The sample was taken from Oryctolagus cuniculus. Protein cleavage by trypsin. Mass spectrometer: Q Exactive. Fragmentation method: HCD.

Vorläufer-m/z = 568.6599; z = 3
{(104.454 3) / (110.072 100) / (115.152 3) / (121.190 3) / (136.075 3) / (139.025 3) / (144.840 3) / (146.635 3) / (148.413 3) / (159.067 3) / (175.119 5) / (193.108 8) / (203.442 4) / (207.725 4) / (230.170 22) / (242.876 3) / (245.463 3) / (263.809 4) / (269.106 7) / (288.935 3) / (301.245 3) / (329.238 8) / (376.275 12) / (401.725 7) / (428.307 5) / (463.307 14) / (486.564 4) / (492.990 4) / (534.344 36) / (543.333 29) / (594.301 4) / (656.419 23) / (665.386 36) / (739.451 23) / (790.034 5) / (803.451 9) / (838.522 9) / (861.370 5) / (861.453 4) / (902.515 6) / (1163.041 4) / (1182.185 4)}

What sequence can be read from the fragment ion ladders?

Precursor m/z 568.6599 at 3+ works out to 1702.958 Da neutral mass.

Beginning at water plus a proton (19.018), read the y ions from the C-terminus:
y1 376.275: +357.257 = K(+229.16)
y2 463.307: +87.032 = S
y3 534.344: +71.037 = A
y4 665.386: +131.042 = M
Intact peptide (MH+) less the final y ion: 1038.58 = a gap (residues unknown)

Stepping through the b ions from the N-terminus, beginning from a proton (1.007):
b1 329.238: +328.231 = V with the terminal +229.16
b2 428.307: +99.069 = V
b3 543.333: +115.026 = D
b4 656.419: +113.086 = L/I
b5 803.451: +147.032 = M(+15.99)
b6 902.515: +99.064 = V

Across the two ladders, b 902.515 to the complement of y 665.386: 137.07 = H

So the match is (+229.16)-VVDLM(+15.99)VHMASK(+229.16), and its mass works out to 1702.952 Da. Telling L from I takes more than these masses.

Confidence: 0.99
Interpreted peaks: 376.275 -> y1, 463.307 -> y2, 534.344 -> y3, 665.386 -> y4, 401.725 -> y5^2, 329.238 -> b1, 428.307 -> b2, 543.333 -> b3, 656.419 -> b4, 803.451 -> b5, 902.515 -> b6, 739.451 -> b5-CH4SO, 838.522 -> b6-CH4SO, 301.245 -> a1, 269.106 -> internal HM, 110.072 -> immonium H, 230.170 -> cleaved tag